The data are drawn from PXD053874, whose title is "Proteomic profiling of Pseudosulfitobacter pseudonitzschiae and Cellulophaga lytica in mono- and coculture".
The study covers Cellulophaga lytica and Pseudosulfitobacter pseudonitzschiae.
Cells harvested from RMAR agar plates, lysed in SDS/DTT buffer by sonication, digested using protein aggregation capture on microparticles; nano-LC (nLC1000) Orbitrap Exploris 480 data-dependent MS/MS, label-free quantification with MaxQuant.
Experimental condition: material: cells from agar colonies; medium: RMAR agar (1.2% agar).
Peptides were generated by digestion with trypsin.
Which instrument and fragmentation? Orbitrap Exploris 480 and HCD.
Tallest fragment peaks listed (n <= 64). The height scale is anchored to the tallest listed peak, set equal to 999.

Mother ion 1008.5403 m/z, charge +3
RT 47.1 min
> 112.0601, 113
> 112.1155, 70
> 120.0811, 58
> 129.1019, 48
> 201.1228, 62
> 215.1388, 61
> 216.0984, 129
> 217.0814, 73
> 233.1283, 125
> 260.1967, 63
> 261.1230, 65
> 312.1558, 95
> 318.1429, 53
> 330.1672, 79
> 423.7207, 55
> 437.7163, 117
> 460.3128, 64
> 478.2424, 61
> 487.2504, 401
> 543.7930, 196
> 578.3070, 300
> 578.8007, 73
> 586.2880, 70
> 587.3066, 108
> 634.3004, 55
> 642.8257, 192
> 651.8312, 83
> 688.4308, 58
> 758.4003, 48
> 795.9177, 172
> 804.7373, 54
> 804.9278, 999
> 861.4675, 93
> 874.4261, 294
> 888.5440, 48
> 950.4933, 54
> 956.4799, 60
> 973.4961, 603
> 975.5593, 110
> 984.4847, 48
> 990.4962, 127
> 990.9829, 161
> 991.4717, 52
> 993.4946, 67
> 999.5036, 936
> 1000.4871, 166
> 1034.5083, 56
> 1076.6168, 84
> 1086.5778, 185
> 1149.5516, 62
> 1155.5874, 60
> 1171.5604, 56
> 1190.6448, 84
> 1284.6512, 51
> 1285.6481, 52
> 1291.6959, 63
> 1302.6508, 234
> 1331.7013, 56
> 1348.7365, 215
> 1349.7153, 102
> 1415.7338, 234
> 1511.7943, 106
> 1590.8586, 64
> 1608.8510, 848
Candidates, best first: {"SQSDKNTLVISEIPYGTNTSSLIDSILK": "90%"}
PTMs: none
Elemental formula: C131H219N33O48
Calculated mass: 3022.5710 Da
Precursor mass error: +9.3 ppm
Matched intensity: 72%
Backbone bonds with an ion: 15 of 27
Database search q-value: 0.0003
Organism: Cellulophaga lytica
Measured neutral mass: 3022.599 Da
Cleavage: one end was not made by the enzyme
Order not shown by the fragments: S1-Q2, S3-L8, T17-N18, T19-S20, S21-L22, I23-D24, S25-I26, L27-K28
Explained peaks: 129.1019 [y1-H2O], 201.1228 [int. IS], 215.1388 [int. TL], 216.0984 [b2], 217.0814 [int. SE], 233.1283 [int. PY-CO], 260.1967 [y2], 261.1230 [int. PY], 312.1558 [int. ISE-H2O], 318.1429 [int. PYG], 330.1672 [int. ISE], 437.7163 [b8++], 460.3128 [y4], 478.2424 [b9-H2O++], 487.2504 [b9++], 543.7930 [b10++], 578.3070 [b11-H2O++], 578.8007 [b11-NH3++], 587.3066 [b11++], 642.8257 [b12-H2O++], 651.8312 [b12++], 688.4308 [y6], 795.9177 [y15-H2O++], 804.9278 [y15++], 861.4675 [y16++], 874.4261 [b8], 888.5440 [y8], 973.4961 [b9], 1076.6168 [y10], 1086.5778 [b10], 1155.5874 [b11-H2O], 1284.6512 [b12-H2O], 1285.6481 [b12-H2O isotope], 1291.6959 [y12], 1302.6508 [b12], 1331.7013 [y13-NH3], 1348.7365 [y13], 1415.7338 [b13], 1511.7943 [y14], 1608.8510 [y15]